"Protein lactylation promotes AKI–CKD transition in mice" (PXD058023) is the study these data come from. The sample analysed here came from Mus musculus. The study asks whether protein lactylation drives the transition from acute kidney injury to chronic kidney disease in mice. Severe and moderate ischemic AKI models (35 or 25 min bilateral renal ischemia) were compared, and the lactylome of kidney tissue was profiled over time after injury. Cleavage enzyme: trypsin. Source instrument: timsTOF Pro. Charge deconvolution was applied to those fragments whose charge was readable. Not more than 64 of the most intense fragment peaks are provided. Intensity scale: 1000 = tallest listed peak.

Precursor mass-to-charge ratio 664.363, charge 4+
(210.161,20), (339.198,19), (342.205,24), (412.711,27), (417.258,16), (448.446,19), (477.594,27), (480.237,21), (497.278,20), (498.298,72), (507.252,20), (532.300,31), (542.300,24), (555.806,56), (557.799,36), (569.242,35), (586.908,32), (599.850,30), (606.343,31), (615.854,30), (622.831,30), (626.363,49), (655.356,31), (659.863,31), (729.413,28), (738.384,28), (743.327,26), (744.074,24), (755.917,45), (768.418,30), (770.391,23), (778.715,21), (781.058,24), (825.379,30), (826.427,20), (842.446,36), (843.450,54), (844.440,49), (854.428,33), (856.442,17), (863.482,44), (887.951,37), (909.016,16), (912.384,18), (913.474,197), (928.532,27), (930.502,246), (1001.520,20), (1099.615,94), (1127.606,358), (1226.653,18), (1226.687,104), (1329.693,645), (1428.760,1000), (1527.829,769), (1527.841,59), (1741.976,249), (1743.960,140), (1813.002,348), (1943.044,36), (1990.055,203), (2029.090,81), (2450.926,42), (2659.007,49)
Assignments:
  557.799 y9(2+)
  1329.693 y11 +SQ
  1428.760 y12 +V
  1527.829 y13 +V
  1741.976 y14 +K(+86.04)
  1813.002 y15 +A
  2029.090 y17 +SE
  498.298 b5
  626.363 b6 +Q
  842.446 b8 +SE
  913.474 b9 +A
  1127.606 b10 +K(+86.04)
  1226.687 b11 +V
  210.161 b2-H2O
  339.198 b3-NH3
  843.450 b15-H2O(2+)
  1099.615 a10
  659.863 p-H2O(4+)
  342.205 int(ELV)
Peptide: KVQAAQSEAK(+86.04)VVSQYHELVVQAR
Match confidence: 40%
Precursor neutral mass: 2653.423 Da